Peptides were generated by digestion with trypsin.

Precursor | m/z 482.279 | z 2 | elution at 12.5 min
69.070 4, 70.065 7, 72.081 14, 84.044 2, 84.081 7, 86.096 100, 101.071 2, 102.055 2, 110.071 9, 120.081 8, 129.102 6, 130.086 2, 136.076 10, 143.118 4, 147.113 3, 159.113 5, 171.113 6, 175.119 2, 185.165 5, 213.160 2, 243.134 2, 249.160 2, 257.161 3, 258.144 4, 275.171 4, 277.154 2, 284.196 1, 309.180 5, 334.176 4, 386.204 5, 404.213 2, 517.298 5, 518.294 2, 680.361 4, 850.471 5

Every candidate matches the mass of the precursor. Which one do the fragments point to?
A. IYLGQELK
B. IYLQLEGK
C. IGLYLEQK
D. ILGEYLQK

Best fit: C

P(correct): 99%
Fragment matches: 84.044: imm. E-H2O, 84.081: imm. K-NH3, 86.096: imm. L/I, 101.071: imm. Q, 102.055: imm. E, 129.102: y1-H2O, 130.086: y1-NH3, 136.076: imm. Y, 143.118: a2, 147.113: y1, 171.113: b2, 243.134: internal LE, 249.160: internal LY-CO, 257.161: y2-H2O, 258.144: y2-NH3, 275.171: y2, 277.154: internal LY, 284.196: b3, 334.176: internal GLY, 386.204: y3-H2O, 404.213: y3, 517.298: y4, 680.361: y5, 850.471: y7